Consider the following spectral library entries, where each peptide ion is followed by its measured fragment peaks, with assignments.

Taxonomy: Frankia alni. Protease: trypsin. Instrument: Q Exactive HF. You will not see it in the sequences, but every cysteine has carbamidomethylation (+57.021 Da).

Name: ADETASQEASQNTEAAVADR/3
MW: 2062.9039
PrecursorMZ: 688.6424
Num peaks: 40
159.08 13 a2
175.12 32 y1
187.07 30 b2
198.09 8 SQ-H2O internal
213.09 9 ET-H2O internal
216.10 34 SQ internal
231.10 13 ET internal
245.08 9 DE internal
258.11 11 QE internal
284.12 8
316.11 14 b3
328.11 15 DET-H2O internal
345.14 14 SQE internal
346.12 7 DET internal
361.18 42 y3
381.14 8
398.17 7
399.15 23 b4-H2O
416.18 14 ASQE internal
417.16 16 b4
460.25 37 y4
470.19 19 b5-H2O
488.20 17 b5
531.29 55 y5
602.33 100 y6
613.25 10
614.24 9
685.28 9 b7-H2O
731.37 60 y7
832.42 31 y8
833.41 8
928.45 15 y9-H2O
929.44 20 y9-NH3
946.46 41 y9
1057.49 8 y10-NH3
1074.51 8 y10
1144.54 11
1161.55 16 y11
1215.56 8 y12-NH3
1232.57 9
Assignment confidence: very high, 99%

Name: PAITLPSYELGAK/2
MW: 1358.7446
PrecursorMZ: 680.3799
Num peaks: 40
110.07 5
120.08 3
129.10 9 y1-H2O
141.10 33 a2
147.11 4 y1
169.10 100 b2
175.12 4
185.13 4 AI internal
187.14 3 IT-CO internal
197.13 6 IT-H2O internal
215.14 9 IT internal
246.16 4
254.19 5 a3
268.17 3
270.14 3
275.17 6 y3
282.18 29 b3
294.18 3
310.21 3
355.23 3 a4
365.22 36 b4-H2O
383.23 24 b4
388.25 12 y4
432.73 5 y8++
468.32 8 a5
477.20 8 PSYE internal
478.30 14 b5-H2O
496.31 6 b5
517.30 4 y5
590.28 8 PSYEL internal
671.35 8
718.34 6
755.94 3
767.39 4 y7
846.43 3 y8-H2O
864.45 97 y8
977.53 19 y9
1078.58 35 y10
1191.66 17 y11
1262.70 8 y12
Assignment confidence: very high, 99%

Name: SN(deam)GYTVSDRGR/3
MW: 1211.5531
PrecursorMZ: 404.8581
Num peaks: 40
84.08 14
86.10 10
110.07 40
115.05 9
120.08 33
129.10 17
130.09 12
136.08 40 imm Y
147.11 15
149.02 10
157.06 11
173.13 12
175.12 21 y1
177.10 47
181.11 10
185.06 9 b2-H2O
193.10 13
194.62 30 y3++
203.07 19 b2
205.10 22
209.10 22
223.15 9
290.11 9
345.19 24 y6++
377.14 9
388.24 12 y3
395.71 97 y7++
435.22 21
477.24 52 y8++
502.30 9
505.75 100 y9++
554.26 18 y10-H2O++
554.76 21 y10-NH3++
560.32 16
563.27 70 y10++
573.27 19 y5-NH3
601.37 22
605.33 31
672.42 14
773.39 10 y7-NH3
Assignment confidence: very high, 99%